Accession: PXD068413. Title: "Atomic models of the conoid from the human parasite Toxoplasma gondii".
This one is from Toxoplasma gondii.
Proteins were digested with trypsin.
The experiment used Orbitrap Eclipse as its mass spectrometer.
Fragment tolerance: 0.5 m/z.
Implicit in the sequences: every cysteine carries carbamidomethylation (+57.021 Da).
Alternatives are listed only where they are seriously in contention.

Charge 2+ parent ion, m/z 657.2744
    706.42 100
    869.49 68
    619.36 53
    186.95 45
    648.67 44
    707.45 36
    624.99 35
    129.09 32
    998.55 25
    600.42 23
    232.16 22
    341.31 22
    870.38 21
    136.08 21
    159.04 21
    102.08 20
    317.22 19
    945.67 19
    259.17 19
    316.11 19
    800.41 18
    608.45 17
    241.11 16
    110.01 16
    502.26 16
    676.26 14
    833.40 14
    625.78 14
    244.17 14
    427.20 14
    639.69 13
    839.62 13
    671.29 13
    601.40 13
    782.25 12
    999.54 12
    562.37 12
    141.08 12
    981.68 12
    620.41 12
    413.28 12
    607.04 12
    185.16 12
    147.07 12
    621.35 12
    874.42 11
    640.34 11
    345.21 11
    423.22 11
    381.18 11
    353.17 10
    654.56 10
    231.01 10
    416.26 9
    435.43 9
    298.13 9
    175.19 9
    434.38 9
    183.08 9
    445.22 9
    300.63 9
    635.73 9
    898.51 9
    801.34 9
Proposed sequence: GEEEYSGGCIGR
Probability correct: 99%
Modified residues: only the fixed ones
Molecular formula: C52H80N16O22S
Calculated monoisotopic mass: 1312.5354 Da
Precursor mass error: -0.9 ppm
Cleavages seen: 9 of 11
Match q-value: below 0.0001
Protein's organism: Toxoplasma gondii
Measured neutral mass: 1312.534 Da
Peak labels: 136.08 [imm. Y]; 175.19 [y1]; 186.95 [b2]; 232.16 [y2]; 298.13 [b3-H2O]; 316.11 [b3]; 345.21 [y3]; 427.20 [b4-H2O]; 435.43 [y8^2]; 445.22 [b4]; 562.37 [y5]; 619.36 [y6]; 620.41 [y6+i]; 648.67 [prec-H2O^2]; 706.42 [y7]; 707.45 [y7+i]; 869.49 [y8]; 870.38 [y8+i]; 998.55 [y9]; 999.54 [y9+i]